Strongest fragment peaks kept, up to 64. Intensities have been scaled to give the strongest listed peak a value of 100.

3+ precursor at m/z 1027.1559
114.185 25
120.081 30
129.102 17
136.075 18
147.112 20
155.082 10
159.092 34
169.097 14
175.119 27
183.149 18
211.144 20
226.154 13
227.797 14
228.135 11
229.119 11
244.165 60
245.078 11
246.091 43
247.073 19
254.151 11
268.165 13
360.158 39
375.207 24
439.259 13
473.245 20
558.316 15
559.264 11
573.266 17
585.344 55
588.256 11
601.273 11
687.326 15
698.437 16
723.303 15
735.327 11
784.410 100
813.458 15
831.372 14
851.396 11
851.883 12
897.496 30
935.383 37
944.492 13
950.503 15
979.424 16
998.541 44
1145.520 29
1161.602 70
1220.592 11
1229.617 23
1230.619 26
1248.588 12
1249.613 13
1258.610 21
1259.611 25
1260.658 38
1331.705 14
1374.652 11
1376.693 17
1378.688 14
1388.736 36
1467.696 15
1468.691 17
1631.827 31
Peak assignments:
y1 +R	175.119
y4 +FVH	558.316
y6 +PE	784.410
y7 +L	897.496
y8 +T	998.541
y9 +Y	1161.602
y10 +V	1260.658
y11 +A	1331.705
y12 +G	1388.736
y14 +GW	1631.827
b2 +MN	246.091
b5 +LND	588.256
b6 +F	735.327
b7-NH3	831.372
int. AVG	228.135
int. PAV	268.165
imm. F	120.081
imm. Y	136.075
imm. W	159.092
ID: MNLNDFISMDPAVGWGAVYTLPEFVHR
Certainty: fairly high
PTMs: none | Matched intensity: 41% | Protein's organism: Mus musculus | Residues the ladder does not order: M1-N2, L3-D5, I7-V13, G14-W15, P22-E23, F24-H26

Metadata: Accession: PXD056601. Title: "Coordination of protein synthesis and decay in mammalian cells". The sample is from Mus musculus. Peptides were produced with trypsin as the protease. Acquisition details: instrument Orbitrap Exploris 480, fragmentation HCD.